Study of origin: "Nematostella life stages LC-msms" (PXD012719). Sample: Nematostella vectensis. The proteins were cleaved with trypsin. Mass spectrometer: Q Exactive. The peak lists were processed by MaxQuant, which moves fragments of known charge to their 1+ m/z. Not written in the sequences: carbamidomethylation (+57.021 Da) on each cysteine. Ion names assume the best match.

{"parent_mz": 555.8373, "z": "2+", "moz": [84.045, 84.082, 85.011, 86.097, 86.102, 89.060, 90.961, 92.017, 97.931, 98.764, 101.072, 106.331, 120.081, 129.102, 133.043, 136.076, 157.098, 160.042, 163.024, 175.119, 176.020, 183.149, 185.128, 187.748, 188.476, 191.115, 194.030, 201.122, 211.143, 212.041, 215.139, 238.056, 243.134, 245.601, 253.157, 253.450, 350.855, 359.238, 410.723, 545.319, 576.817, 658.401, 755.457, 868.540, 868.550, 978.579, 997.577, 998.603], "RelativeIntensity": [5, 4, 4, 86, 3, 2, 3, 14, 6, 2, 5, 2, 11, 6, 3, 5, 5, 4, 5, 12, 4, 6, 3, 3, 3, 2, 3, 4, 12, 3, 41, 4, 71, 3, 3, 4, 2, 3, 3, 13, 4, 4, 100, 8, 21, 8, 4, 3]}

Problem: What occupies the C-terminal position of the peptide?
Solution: R = arginine.

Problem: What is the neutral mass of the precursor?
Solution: 1109.660 Da, the result of (m/z minus 1.00728) times 2.

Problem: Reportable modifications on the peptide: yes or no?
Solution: None to report.

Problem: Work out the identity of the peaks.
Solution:
175.119  y1 +R
359.238  y3 +LA
545.319  y4 +W
658.401  y5 +L
755.457  y6 +P
868.540  y7 +L
997.577  y8 +E
243.134  b2 +LE
215.139  a2
183.149  internal LP-CO
185.128  internal LA
211.143  internal LP
84.045  imm(E-H2O)
86.097  imm(L/I)

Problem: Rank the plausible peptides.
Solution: LELPLWLAR 99%

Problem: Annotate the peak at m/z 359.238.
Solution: That peak, m/z 359.238, is y3: the last 3 residues (LAR), charge 1+.

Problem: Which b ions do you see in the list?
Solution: b2.

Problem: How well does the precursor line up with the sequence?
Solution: The m/z calculates to 555.8371, so the error is +0.3 ppm.